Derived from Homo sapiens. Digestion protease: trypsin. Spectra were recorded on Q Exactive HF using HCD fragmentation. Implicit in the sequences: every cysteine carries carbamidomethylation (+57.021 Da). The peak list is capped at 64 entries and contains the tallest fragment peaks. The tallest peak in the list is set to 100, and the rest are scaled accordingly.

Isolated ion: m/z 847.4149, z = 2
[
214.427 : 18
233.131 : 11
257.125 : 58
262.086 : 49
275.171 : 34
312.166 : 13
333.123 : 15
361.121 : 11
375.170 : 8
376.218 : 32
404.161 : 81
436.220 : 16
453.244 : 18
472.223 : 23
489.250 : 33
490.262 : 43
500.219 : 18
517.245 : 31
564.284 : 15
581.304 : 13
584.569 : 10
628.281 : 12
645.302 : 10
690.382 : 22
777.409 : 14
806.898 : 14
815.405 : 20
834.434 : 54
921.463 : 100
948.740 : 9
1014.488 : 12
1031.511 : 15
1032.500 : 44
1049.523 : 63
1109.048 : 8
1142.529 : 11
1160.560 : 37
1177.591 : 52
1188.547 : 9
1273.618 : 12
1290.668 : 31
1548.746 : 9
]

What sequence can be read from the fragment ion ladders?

Precursor (2+) at m/z 847.4149: neutral mass 1692.815 Da.

y-ion series, C-terminus onward, starting at 19.018 (water plus a proton):
y ion 275.171: +256.153 = tentatively K + Q, order unknown
y ion 376.218: +101.047 = T
y ion 490.262: +114.044 = N
y ion 690.382: +200.120 = tentatively L/I + S, or T + V, order unknown
y ion 777.409: +87.027 = S
y ion 834.434: +57.025 = G
y ion 921.463: +87.029 = S
y ion 1049.523: +128.060 = Q
y ion 1177.591: +128.068 = Q
y ion 1290.668: +113.077 = L/I
The gap from the last y ion to the whole peptide (MH+) is 403.15, which corresponds to residues not identified by this step

b series from the N-terminal end, starting value H+ (1.007):
b ion 257.125: +256.118 = a mass that would fit Q + Q
b ion 404.161: +147.036 = M(+15.99)
b ion 517.245: +113.084 = L/I
b ion 645.302: +128.057 = Q

That gives <256.118>M(+15.99)LQQSGS<200.120>NT<256.153>; these steps do not settle the rest. Each L may be isoleucine.

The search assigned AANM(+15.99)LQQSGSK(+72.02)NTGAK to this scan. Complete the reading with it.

- AAN: calculated 256.117, observed 256.118
- K(+72.02): calculated 200.116, observed 200.120
- GAK: calculated 256.154, observed 256.153
Peptide mass: 1692.810 Da (calculated).

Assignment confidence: highly likely
Annotation:
m/z 257.125: b3+
m/z 262.086: int. NM(+15.99)
m/z 275.171: y3+
m/z 333.123: int. ANM(+15.99)
m/z 375.170: int. NM(+15.99)L
m/z 376.218: y4+
m/z 404.161: b4+
m/z 453.244: b5-CH4SO+
m/z 489.250: a5+
m/z 490.262: y5+
m/z 500.219: b5-NH3+
m/z 517.245: b5+
m/z 581.304: b6-CH4SO+
m/z 628.281: b6-NH3+
m/z 645.302: b6+
m/z 690.382: y6+
m/z 777.409: y7+
m/z 834.434: y8+
m/z 921.463: y9+
m/z 1031.511: y10-H2O+
m/z 1032.500: y10-NH3+
m/z 1049.523: y10+
m/z 1160.560: y11-NH3+
m/z 1177.591: y11+
m/z 1290.668: y12+